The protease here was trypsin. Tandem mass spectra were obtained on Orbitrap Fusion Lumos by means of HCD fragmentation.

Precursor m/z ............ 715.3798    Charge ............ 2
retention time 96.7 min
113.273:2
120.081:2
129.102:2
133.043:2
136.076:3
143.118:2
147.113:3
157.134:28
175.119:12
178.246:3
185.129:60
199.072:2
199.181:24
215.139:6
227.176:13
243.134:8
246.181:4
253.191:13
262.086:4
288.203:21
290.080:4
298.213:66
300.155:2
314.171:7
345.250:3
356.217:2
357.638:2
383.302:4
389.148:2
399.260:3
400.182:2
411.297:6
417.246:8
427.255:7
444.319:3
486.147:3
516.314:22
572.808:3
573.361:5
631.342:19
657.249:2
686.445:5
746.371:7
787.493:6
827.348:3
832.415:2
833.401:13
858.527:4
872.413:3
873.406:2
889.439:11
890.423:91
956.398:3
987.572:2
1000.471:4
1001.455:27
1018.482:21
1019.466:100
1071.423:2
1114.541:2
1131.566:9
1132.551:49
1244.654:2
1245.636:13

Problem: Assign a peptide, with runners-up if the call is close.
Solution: ALLIQ[Deamidated]GSN[Deamidated]DVEIR (very strong)

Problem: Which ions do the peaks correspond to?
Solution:
157.134	a2
175.119	y1
185.129	b2
199.181	internal LL-CO
215.139	internal IQ[Deamidated]-CO
227.176	internal LL
243.134	internal IQ[Deamidated]
288.203	y2
298.213	b3
300.155	internal IQ[Deamidated]G
356.217	internal LIQ[Deamidated]
383.302	a4
411.297	b4
417.246	y3
516.314	y4
631.342	y5
746.371	y6
833.401	y7
872.413	y8-H2O
890.423	y8
1001.455	y9-H2O
1019.466	y9
1114.541	y10-H2O
1132.551	y10
1245.636	y11

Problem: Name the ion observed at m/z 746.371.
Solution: The ion observed at m/z 746.371 is y6. It represents the last 6 residues (NDVEIR), charge 1+.

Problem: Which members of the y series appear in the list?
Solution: y1, y2, y3, y4, y5, y6, y7, y8, y9, y10 and y11.